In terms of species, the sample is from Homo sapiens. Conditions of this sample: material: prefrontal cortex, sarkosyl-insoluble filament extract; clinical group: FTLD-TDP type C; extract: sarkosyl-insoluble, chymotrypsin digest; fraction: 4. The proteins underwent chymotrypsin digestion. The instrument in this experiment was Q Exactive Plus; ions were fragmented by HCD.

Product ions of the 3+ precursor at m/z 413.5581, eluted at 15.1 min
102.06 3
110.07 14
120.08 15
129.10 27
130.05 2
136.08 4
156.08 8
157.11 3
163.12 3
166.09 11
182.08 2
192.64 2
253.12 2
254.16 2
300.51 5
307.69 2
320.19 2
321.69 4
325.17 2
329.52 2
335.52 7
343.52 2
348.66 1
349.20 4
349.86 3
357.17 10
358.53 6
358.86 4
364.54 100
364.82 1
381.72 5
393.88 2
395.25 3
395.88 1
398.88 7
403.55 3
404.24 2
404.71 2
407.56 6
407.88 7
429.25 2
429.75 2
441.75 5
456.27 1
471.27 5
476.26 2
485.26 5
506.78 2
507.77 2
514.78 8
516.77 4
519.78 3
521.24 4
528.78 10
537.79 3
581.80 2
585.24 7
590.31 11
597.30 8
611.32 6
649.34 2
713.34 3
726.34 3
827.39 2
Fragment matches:
166.09  y1
253.12  y2
597.30  y5
726.34  y6
827.39  y7
157.11  b2++
321.69  b5++
395.25  b3-NH3
441.75  b7-NH3++
485.26  b8-NH3++
528.78  b9-NH3++
407.56  precursor-H2O+++
407.88  precursor-NH3+++
102.06  immonium E
120.08  immonium F
Rank 1: RRVTETRSSF 99%
Mods: none
Formula: C51H87N19O17
Calculated monoisotopic mass: 1237.6527 Da
Share of listed intensity explained: 22%
Bond coverage: 6 of 9
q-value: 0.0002
From protein: Neurofilament medium polypeptide (NEFM, P07197)
Position in protein: 15-24